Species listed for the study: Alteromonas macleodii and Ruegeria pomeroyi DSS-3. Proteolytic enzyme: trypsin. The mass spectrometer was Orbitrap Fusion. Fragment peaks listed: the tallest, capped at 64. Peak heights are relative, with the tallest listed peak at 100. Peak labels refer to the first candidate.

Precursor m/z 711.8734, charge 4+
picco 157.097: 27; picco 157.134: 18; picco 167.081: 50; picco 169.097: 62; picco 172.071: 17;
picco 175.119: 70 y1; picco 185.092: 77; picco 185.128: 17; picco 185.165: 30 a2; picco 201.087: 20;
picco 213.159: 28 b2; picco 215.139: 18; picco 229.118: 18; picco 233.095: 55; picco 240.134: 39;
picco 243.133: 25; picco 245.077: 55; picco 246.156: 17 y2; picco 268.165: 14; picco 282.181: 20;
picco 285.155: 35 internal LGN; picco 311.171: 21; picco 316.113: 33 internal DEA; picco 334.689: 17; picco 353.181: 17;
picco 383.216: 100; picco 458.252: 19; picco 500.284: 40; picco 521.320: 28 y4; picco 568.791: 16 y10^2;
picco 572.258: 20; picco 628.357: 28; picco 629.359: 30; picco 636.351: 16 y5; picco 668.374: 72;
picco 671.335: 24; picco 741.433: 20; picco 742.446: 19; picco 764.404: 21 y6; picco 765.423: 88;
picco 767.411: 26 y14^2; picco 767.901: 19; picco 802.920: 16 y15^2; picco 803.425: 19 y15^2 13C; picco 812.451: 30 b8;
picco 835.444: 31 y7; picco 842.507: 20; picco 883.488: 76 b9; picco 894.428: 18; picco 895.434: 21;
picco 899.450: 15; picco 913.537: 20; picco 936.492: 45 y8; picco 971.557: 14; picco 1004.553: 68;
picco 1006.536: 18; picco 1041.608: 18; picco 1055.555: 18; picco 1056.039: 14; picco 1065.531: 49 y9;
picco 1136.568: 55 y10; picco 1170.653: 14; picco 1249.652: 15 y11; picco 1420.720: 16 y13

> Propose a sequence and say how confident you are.
LVVKADDAAIDEALGNLAETAQDFKAR
Estimated probability: 99%

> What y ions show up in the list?
y1, y2, y4, y5, y6, y7, y8, y9, y10, y11, y13, y14 and y15.